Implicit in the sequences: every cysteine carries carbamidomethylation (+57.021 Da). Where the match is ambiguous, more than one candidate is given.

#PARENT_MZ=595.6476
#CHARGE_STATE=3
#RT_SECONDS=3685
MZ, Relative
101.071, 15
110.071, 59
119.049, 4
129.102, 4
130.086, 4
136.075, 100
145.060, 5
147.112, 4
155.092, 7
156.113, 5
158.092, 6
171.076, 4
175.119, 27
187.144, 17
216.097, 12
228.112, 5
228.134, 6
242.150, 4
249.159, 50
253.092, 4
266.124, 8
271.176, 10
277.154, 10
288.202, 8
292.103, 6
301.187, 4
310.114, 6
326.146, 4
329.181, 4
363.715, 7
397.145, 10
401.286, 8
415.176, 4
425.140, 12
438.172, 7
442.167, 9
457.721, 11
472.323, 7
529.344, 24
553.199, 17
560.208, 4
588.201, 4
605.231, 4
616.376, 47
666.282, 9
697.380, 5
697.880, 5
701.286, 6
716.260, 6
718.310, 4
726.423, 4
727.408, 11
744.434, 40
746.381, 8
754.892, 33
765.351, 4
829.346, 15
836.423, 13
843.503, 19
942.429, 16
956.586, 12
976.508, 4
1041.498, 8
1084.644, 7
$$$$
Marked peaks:
| m/z | ion |
|---|---|
| 101.071 | Imm-Q |
| 110.071 | Imm-H |
| 136.075 | Imm-Y |
| 145.060 | SG internal |
| 158.092 | y1-NH3 |
| 175.119 | y1 |
| 216.097 | QS internal |
| 228.134 | VQ internal |
| 242.150 | QI internal |
| 249.159 | a2 |
| 253.092 | DH internal |
| 266.124 | HQ internal |
| 271.176 | y2-NH3 |
| 277.154 | b2 |
| 288.202 | y2 |
| 310.114 | GDH internal |
| 329.181 | SGAI internal |
| 363.715 | y7-H2O++ |
| 401.286 | y3 |
| 415.176 | b7++ |
| 425.140 | DGDH internal |
| 438.172 | GDHQ internal |
| 472.323 | y4 |
| 529.344 | y5 |
| 616.376 | y6 |
| 697.380 | y13++ |
| 697.880 | y13++ M+1 |
| 701.286 | b6 |
| 726.423 | y7-H2O |
| 727.408 | y7-NH3 |
| 744.434 | y7 |
| 746.381 | y14-NH3++ |
| 754.892 | y14++ |
| 829.346 | b7 |
| 836.423 | y15++ |
| 843.503 | y8 |
| 942.429 | b8 |
| 956.586 | y9 |
| 1041.498 | b9 |
| 1084.644 | y10 |
Proposed sequence: LYDGDHQIVQSGAILR
Estimated confidence: almost certain, 99%
Other possibilities: none
Modifications: none
Matched intensity: 81%
Precursor neutral mass: 1783.921 Da
Peptide ends: one end was not made by the enzyme
Residues whose order the peaks leave open: G4-H6

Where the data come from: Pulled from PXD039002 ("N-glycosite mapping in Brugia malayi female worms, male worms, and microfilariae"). Sampled organism(s): Brugia malayi. Experimental condition: material: microfilariae; time: microfilariae; treatment: PNGase F deglycosylation in 18O water; extract: total tryptic peptides (no enrichment). Digestion: trypsin. Fragmentation by HCD; spectra measured on Q Exactive.